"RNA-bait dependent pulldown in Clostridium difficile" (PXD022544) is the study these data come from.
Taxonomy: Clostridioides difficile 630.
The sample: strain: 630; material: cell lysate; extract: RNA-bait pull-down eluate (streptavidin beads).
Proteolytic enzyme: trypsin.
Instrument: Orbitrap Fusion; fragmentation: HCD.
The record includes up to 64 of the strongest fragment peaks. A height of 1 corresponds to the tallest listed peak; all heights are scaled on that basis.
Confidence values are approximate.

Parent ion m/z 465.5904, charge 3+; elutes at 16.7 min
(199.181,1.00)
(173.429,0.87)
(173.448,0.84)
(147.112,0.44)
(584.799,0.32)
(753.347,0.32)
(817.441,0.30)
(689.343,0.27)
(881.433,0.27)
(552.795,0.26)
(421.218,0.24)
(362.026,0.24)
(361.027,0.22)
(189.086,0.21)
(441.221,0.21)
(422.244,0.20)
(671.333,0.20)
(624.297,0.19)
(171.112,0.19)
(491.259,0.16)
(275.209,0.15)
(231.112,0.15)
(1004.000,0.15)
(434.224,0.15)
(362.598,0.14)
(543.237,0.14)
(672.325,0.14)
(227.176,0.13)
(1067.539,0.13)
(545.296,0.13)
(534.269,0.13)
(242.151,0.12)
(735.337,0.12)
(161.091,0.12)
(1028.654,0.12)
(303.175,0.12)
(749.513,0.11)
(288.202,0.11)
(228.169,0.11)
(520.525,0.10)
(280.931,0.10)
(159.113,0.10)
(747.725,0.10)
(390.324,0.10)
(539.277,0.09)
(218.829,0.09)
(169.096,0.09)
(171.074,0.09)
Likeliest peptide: LITSVKESDM(ox)KK
Certainty: very strong, 99%
Modified residues: oxidation on M10 | Formula: C59H107N15O21S | Calculated monoisotopic mass: 1393.7487 Da | Precursor mass error: +0.5 ppm | Matched intensity: 43% | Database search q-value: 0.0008 | From protein: Phosphoenolpyruvate-protein phosphotransferase (ptsI, Q183J1) | Protein's organism: Clostridioides difficile | Precursor neutral mass: 1393.749 Da | Order not fixed by the main ion series: S4-V5, S8-D9
Identified fragments: 147.112: y1, 199.181: a2, 227.176: b2, 275.209: y2, 422.244: y3, 441.221: y7^2+, 534.269: y9^2+, 552.795: y10-CH4SO^2+, 584.799: y10^2+, 624.297: y5, 689.343: y6-CH4SO, 735.337: y6-H2O, 753.347: y6, 817.441: y7-CH4SO, 881.433: y7, 1067.539: y9